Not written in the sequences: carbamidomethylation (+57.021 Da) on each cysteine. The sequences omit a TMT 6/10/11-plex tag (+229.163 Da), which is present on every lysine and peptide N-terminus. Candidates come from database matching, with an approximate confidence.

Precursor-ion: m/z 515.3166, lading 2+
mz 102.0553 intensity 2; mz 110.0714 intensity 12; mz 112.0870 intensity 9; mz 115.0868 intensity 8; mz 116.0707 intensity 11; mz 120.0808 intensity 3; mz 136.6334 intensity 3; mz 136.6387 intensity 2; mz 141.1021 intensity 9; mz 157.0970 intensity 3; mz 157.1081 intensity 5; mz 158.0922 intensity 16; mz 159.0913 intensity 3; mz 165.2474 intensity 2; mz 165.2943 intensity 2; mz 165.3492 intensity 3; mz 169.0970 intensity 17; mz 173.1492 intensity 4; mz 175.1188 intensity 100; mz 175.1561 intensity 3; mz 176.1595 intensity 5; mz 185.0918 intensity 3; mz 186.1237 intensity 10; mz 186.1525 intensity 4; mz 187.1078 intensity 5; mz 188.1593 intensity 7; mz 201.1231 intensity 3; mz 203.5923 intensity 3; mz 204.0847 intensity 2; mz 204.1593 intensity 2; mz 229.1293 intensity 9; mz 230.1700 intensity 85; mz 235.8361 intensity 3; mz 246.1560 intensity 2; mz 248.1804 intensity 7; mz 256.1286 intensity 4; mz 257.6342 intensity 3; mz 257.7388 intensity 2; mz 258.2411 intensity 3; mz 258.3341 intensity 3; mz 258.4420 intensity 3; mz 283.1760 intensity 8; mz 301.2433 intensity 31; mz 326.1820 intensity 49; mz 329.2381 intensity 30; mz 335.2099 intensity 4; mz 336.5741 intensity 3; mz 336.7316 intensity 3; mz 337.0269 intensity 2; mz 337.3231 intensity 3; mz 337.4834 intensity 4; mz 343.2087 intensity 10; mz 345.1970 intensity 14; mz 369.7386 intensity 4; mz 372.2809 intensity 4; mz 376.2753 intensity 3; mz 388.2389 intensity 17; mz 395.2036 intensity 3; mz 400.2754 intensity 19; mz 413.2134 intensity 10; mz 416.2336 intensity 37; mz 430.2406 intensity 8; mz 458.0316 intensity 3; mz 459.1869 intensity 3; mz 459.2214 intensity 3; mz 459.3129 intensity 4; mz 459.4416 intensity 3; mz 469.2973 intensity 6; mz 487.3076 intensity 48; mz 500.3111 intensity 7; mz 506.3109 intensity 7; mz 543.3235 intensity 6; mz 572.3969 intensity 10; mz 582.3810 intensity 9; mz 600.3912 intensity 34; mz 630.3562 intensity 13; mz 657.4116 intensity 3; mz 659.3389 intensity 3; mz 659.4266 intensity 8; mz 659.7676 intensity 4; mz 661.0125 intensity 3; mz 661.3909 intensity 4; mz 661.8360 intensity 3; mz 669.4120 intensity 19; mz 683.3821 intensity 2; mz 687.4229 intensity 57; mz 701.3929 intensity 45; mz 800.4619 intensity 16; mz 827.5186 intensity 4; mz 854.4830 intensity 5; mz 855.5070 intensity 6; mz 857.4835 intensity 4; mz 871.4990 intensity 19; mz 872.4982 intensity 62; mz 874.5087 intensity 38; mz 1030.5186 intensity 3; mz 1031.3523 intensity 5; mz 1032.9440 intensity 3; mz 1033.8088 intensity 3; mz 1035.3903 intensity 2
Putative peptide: VASLSPAR, 99%
Modifications: only the fixed ones | Chemical formula: C42[13C]4H81N12[15N]O13 | Calculated mass: 1028.6181 Da | Precursor mass error: +0.5 ppm | Intensity explained: 62% | Bond coverage: 7 of 7 | Protein match: Synaptopodin (Synpo, Q8CC35) | Position in protein: 761-768 | Species: Mus musculus | Measured neutral mass: 1028.619 Da | Order taken from the database: none
Peaks accounted for: 175.1188 [y1], 230.1700 [whole tag], 687.4229 [b5], 326.1820 [y3-17], 487.3076 [b3], 701.3929 [y7], 600.3912 [b4], 301.2433 [a1], 329.2381 [b1], 400.2754 [b2], 669.4120 [b5-18], 169.0970 [internal-PA], 158.0922 [y1-17], 630.3562 [y6], 343.2087 [y3], 413.2134 [y4-17], 572.3969 [a4], 112.0870 [immonium R-17], 582.3810 [b4-18], 229.1293 [y2-17], 141.1021 [internal-PA-28], 430.2406 [y4], 659.4266 [a5], 506.3109 [precursor-18^2+], 469.2973 [b3-18], 855.5070 [b7], 543.3235 [y5], 157.1081 [y1-18], 459.3129 [a3], 827.5186 [a7], 372.2809 [a2], 256.1286 [internal-SPA], 185.0918 [internal-SP], 157.0970 [internal-SP-28], 201.1231 [internal-SL], 683.3821 [y7-18], 246.1560 [y2]

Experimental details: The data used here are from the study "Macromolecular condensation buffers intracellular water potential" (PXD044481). Sample origin: Mus musculus. Conditions of this sample: material: primary lung fibroblasts; tmt channels: control, hypoosmotic, hyperosmotic, low temperature, high temperature (duplicates) mixed in one run. The protease used was trypsin. Fragmentation by HCD; spectra measured on Q Exactive.